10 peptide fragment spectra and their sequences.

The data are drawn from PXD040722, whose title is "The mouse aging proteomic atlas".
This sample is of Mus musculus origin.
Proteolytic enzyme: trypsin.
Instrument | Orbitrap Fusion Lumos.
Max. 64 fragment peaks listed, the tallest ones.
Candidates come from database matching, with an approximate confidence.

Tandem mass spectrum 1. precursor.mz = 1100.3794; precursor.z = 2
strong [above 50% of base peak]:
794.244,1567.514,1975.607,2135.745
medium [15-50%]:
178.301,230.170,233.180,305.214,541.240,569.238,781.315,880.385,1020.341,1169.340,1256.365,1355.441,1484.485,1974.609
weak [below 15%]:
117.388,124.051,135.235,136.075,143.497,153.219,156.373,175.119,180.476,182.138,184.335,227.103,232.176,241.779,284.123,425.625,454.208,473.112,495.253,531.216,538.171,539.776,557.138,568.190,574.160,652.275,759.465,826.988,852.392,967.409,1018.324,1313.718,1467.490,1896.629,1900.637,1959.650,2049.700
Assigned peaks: Imm-Y at 136.075, y1 at 175.119, internal-PEG at 284.123, whole tag at 305.214, b1 at 454.208, y3 at 473.112, a2 at 541.240, y4-NH3 at 557.138, b2 at 569.238, y4 at 574.160, b3-CH4SO at 652.275, b4-CH4SO at 781.315, y6 at 794.244, b5-CH4SO at 880.385, y8 at 1020.341, y9 at 1169.340, y10 at 1256.365, y11 at 1355.441, y12 at 1484.485, y13-CH4SO at 1567.514
Rank 1: [+304.2071]-C[+45.9877]DM[+15.9949]EVSC[+45.9877]PEGYTC[+45.9877]C[+45.9877]R (fairly confident)

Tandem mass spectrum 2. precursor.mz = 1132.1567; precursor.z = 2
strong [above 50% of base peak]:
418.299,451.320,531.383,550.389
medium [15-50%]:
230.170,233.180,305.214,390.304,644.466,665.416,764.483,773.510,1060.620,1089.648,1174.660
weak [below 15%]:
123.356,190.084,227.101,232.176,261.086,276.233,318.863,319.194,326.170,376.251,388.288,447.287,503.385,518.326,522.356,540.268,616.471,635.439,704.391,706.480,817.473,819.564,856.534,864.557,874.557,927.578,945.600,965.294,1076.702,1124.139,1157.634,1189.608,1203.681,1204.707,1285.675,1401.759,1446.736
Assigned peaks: internal-PE at 227.101, whole tag at 305.214, internal-PEV at 326.170, a1 at 390.304, b1 at 418.299, y1 at 451.320, a2 at 503.385, b2 at 531.383, internal-PEVVD at 540.268, y2 at 550.389, a3 at 616.471, b3 at 644.466, y3 at 665.416, y4 at 764.483, b4 at 773.510, b5 at 874.557, b6-H2O at 927.578, b6 at 945.600, b7 at 1060.620, y7 at 1089.648, b8-NH3 at 1157.634, b8 at 1174.660, y8 at 1203.681
Rank 1: [+304.2071]-LLLETADNPEVVDVK[+304.2071] (confident)

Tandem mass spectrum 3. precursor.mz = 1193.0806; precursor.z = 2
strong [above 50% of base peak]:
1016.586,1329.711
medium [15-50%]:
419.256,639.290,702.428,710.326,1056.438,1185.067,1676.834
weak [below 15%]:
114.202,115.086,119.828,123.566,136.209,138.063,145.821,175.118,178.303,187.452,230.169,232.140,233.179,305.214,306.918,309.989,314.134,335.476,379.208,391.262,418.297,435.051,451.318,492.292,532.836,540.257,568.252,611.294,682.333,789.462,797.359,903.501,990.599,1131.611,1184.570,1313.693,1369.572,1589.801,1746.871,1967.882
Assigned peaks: y1 at 175.118, y2 at 232.140, whole tag at 305.214, internal-DPT at 314.134, y3 at 379.208, a1 at 391.262, b1 at 419.256, y4 at 492.292, a2 at 540.257, b2 at 568.252, a3 at 611.294, b3 at 639.290, a4 at 682.333, y6 at 702.428, b4 at 710.326, y7 at 789.462, b5 at 797.359, y8 at 903.501, y9 at 1016.586, b8 at 1056.438, y10 at 1131.611, precursor-NH3^2 at 1184.570, y12 at 1329.711, b11 at 1369.572, y17 at 1746.871
Rank 1: [+304.2071]-NC[+45.9877]AASGSDPTDLNSPLLFGR (fairly confident)

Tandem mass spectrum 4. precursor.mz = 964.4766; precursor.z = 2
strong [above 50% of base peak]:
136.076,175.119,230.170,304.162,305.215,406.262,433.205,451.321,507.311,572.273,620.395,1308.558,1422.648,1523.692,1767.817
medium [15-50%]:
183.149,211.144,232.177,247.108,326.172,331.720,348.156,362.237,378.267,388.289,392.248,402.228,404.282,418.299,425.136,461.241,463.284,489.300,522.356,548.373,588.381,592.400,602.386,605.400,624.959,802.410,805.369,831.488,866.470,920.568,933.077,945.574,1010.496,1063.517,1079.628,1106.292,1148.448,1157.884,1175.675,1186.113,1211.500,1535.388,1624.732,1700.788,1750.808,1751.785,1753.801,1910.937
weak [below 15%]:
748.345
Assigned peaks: y1 at 175.119, y2 at 304.162, whole tag at 305.215, a1 at 378.267, b1 at 406.262, y3 at 433.205, b2-H2O at 489.300, b2 at 507.311, a3 at 592.400, b3-H2O at 602.386, b3 at 620.395, y6 at 748.345, y7 at 805.369, b7 at 1010.496, y11 at 1211.500, y12 at 1308.558
Rank 1: [+304.2071]-TTLPC[+45.9877]SGLGISDEER (fairly confident)

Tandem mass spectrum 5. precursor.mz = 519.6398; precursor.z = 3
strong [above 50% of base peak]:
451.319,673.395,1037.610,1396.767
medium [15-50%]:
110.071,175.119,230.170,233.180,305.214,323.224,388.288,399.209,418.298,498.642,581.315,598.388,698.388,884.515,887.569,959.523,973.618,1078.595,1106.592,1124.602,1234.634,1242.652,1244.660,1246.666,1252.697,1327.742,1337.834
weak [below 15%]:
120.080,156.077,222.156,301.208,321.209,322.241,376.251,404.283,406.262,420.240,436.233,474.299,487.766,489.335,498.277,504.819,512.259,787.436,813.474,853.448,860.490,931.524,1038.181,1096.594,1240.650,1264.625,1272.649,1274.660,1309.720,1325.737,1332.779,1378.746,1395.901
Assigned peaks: Imm-F at 120.080, whole tag at 305.214, b5-NH3^2 at 436.233, y1 at 451.319, y2 at 598.388, b3 at 673.395, b4 at 787.436, y5 at 884.515, a6 at 931.524, b6 at 959.523, a7 at 1078.595, y7 at 1096.594, b7 at 1106.592
Rank 1: [+304.2071]-RPDNTAFK[+304.2071] (confident)

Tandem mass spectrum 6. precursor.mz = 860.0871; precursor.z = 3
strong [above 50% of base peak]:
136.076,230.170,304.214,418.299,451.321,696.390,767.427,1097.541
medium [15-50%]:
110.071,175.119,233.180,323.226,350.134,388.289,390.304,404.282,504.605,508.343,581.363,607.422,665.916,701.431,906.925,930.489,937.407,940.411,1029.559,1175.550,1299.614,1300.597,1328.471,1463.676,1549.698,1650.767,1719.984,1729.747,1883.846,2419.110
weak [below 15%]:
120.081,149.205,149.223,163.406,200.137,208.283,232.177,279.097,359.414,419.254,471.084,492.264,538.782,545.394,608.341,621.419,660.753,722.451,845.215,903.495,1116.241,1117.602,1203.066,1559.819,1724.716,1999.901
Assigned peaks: Imm-Y at 136.076, internal-YD at 279.097, y2^2 at 304.214, internal-YDA at 350.134, a1 at 390.304, b1 at 418.299, y1 at 451.321, b2 at 581.363, y2 at 607.422, b3 at 696.390, y3 at 722.451, b4 at 767.427, b5 at 930.489, b6 at 1029.559, y6 at 1097.541, y10 at 1549.698
Rank 1: [+304.2071]-LYDAYVSYSDC[+45.9877]PEDRK[+304.2071] (fairly confident)

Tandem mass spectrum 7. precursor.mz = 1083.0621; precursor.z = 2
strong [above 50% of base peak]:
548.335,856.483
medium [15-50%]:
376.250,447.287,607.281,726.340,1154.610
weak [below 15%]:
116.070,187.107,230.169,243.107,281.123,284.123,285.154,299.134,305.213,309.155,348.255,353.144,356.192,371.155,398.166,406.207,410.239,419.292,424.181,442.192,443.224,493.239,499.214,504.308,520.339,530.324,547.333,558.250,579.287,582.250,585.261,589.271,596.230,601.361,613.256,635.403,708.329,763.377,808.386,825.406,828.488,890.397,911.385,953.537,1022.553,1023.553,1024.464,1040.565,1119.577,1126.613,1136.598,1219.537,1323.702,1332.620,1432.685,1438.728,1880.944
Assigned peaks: y1 at 116.070, y2 at 187.107, internal-AGN at 243.107, internal-NPS-H2O at 281.123, internal-PAD at 284.123, internal-GNL at 285.154, internal-NPS at 299.134, whole tag at 305.213, internal-PPN at 309.155, a1 at 348.255, internal-AGNL at 356.192, internal-PADS at 371.155, b1 at 376.250, internal-NPAD at 398.166, internal-PPNP at 406.207, a2 at 419.292, internal-PADSA at 442.192, b2 at 447.287, internal-PPNPS at 493.239, internal-PADSAG at 499.214, a3 at 520.339, b3-H2O at 530.324, b3 at 548.335, internal-PSNPAD at 582.250, internal-PPNPSN at 607.281, y9-H2O at 825.406, a6 at 828.488, b6 at 856.483, b7 at 953.537, b8-H2O at 1022.553, b8-H2O isotope at 1023.553, b8 at 1040.565, a9 at 1126.613, b9-H2O at 1136.598, b9 at 1154.610
Rank 1: [+304.2071]-AATPPNPSNPADSAGNLVAP (fairly confident)

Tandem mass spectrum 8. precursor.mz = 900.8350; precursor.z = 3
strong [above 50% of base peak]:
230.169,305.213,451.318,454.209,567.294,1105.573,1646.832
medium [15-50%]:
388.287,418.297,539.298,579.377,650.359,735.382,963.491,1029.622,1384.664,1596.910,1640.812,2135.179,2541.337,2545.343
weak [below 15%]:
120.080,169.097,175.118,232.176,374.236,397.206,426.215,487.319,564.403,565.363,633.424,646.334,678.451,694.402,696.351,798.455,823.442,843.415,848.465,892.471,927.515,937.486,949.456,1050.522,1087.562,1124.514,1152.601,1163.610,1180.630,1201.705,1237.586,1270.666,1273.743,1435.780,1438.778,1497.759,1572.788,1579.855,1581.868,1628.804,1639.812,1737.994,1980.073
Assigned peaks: internal-PA at 169.097, whole tag at 305.213, internal-PALD at 397.206, a1 at 426.215, y1 at 451.318, b1 at 454.209, a2 at 539.298, b2 at 567.294, y2 at 579.377, internal-SLK[+304.2071] at 633.424, b3-H2O at 646.334, y3 at 694.402, b4 at 735.382, b9^2 at 798.455, y4 at 823.442, b5 at 848.465, y5 at 937.486, b6 at 963.491, b7 at 1050.522, y7-H2O at 1087.562, y7 at 1105.573, b8 at 1163.610, y10 at 1737.994
Rank 1: [+304.2071]-C[+45.9877]IPALDSLK[+304.2071]PANEDQK[+304.2071] (fairly confident)

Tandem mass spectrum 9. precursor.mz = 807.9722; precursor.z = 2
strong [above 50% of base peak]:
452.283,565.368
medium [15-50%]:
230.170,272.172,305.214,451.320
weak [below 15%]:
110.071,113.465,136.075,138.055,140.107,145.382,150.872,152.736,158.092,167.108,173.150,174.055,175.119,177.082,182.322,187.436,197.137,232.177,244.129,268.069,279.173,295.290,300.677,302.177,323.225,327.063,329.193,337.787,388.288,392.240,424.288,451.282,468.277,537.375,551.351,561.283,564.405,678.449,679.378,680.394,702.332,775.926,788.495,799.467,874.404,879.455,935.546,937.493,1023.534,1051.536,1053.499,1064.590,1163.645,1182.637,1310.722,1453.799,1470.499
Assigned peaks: whole tag at 305.214, a1 at 424.288, y1 at 451.320, b1 at 452.283, y5^2 at 468.277, b2 at 551.351, y2 at 564.405, y3 at 678.449, b3 at 680.394, y4-H2O at 788.495, y5 at 935.546, b5 at 937.493, b6 at 1051.536, y6 at 1064.590
Rank 1: [+304.2071]-FVEEQNLK[+304.2071] (confident)

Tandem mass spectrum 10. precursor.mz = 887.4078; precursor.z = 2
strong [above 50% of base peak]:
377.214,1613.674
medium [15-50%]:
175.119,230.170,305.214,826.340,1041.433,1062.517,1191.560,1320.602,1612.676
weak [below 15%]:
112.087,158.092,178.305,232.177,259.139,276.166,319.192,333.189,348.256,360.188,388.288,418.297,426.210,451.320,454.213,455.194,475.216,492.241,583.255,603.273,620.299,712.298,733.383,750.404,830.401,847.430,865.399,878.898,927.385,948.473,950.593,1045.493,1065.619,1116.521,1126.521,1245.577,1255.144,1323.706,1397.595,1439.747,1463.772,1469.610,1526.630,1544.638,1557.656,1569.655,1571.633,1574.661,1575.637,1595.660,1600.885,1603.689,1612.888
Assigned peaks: Imm-R-NH3 at 112.087, y1-NH3 at 158.092, y1 at 175.119, y2-NH3 at 259.139, y2 at 276.166, whole tag at 305.214, y3-NH3 at 360.188, y3 at 377.214, b1 at 454.213, y4-NH3 at 475.216, y4 at 492.241, b2 at 583.255, y5-NH3 at 603.273, y5 at 620.299, b3 at 712.298, y6 at 733.383, b4 at 826.340, y7-NH3 at 830.401, y7 at 847.430, precursor-NH3^2 at 878.898, b5 at 927.385, y8 at 948.473, b6 at 1041.433, y9-NH3 at 1045.493, y9 at 1062.517, y10 at 1191.560, y11 at 1320.602, b9 at 1397.595
Rank 1: [+304.2071]-C[+45.9877]EENTNLQDTTR (fairly confident)